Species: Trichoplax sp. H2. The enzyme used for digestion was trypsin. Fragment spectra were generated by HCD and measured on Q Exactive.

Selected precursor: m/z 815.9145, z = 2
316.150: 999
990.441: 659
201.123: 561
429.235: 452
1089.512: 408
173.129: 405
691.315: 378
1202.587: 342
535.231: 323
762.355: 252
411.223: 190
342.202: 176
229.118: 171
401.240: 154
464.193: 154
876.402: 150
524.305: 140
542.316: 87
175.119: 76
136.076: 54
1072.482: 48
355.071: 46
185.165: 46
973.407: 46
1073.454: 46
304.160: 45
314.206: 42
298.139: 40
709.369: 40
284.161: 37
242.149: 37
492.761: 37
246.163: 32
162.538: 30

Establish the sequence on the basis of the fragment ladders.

The 2+ precursor ion, m/z 815.9145, has neutral mass 1629.814 Da.

Starting from water plus a proton (19.018), the y series reads from the C-terminus:
y1 175.119: +156.101 = R
y2 304.160: +129.041 = E
y3 464.193: +160.033 = C(+57.02)
y4 535.231: +71.038 = A
y(n) 691.315: +156.084 = a mass that would fit R, or G + V
y(n) 762.355: +71.040 = A
y(n) 876.402: +114.047 = N
y(n) 990.441: +114.039 = N
y(n) 1089.512: +99.071 = V
y(n) 1202.587: +113.075 = L/I
MH+ exceeds the last y ion by 428.23, corresponding to an unassigned stretch

Start at 1.007 (a proton) and follow the b series from the N-terminus:
b2 201.123: +200.116 = a mass that would fit L/I + S, or T + V
b3 316.150: +115.027 = D
b4 429.235: +113.085 = L/I
b5 542.316: +113.081 = L/I

Together the steps give [200.116]DLLVNNA[156.084]AC(+57.02)ER, with each open stretch written as its mass. Leu and Ile weigh the same, so both are written L.

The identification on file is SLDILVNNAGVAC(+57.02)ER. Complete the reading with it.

200.116: SL, 200.116 by calculation
156.084: GV, 156.090 by calculation
Peptide mass: 1629.814 Da (calculated).

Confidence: near certain
Matched peaks: 173.129: a2, 175.119: y1, 201.123: b2, 229.118: internal LD, 298.139: b3-H2O, 304.160: y2, 316.150: b3, 342.202: internal LDI, 401.240: a4, 411.223: b4-H2O, 429.235: b4, 464.193: y3, 524.305: b5-H2O, 535.231: y4, 542.316: b5, 691.315: y6, 762.355: y7, 876.402: y8, 973.407: y9-NH3, 990.441: y9, 1072.482: y10-NH3, 1089.512: y10, 1202.587: y11